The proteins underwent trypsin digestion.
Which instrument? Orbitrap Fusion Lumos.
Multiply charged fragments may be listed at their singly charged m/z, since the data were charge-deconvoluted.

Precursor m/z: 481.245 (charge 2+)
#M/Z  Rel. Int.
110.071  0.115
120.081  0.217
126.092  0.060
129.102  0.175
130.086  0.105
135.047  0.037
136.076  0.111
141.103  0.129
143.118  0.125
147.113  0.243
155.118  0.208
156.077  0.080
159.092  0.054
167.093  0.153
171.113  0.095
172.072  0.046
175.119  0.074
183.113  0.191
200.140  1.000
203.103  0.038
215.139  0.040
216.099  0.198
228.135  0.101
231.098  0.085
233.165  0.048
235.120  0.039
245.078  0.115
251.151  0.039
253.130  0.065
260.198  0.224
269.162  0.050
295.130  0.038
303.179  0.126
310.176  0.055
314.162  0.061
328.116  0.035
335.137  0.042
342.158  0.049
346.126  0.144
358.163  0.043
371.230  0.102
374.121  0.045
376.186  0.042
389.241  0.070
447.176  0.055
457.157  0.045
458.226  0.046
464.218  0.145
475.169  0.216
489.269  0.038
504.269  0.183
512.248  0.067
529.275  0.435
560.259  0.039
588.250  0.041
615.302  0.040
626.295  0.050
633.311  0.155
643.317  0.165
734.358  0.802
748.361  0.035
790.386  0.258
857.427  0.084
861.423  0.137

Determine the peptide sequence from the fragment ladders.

For precursor m/z 481.245 and charge 2+: neutral mass 960.475 Da.

y ladder, read from the C-terminal end, beginning with water plus a proton (19.018):
y1 147.113: +128.095 = K
y2 260.198: +113.085 = L/I
y3 389.241: +129.043 = E
y4 504.269: +115.028 = D
y5 633.311: +129.042 = E
y6 734.358: +101.047 = T
MH+ - last y ion: 227.12 = tentatively A + R, or L/I + N, or Q + V, order unknown

Take a proton (1.007) as the start and read the b series from the N-terminus:
b2 228.135: +227.128 = tentatively A + R, or L/I + N, or Q + V, order unknown
b4 458.226: +230.091 = tentatively E + T, or M + V, order unknown

So far the sequence reads [227.128]TEDELK, with masses in place of the unread parts. L = Leu or Ile.

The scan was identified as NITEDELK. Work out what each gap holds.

227.128 Da is NI, whose residues add up to 227.127.
The whole peptide comes to 960.476 Da, against 960.475 measured.

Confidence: almost certain, 99%
Peaks accounted for: 129.102 y1-H2O, 130.086 y1-NH3, 147.113 y1, 200.140 a2, 228.135 b2, 260.198 y2, 328.116 int TED-H2O, 346.126 int TED, 358.163 int DEL, 371.230 y3-H2O, 374.121 int EDE, 389.241 y3, 458.226 b4, 475.169 int TEDE, 504.269 y4, 615.302 y5-H2O, 633.311 y5, 734.358 y6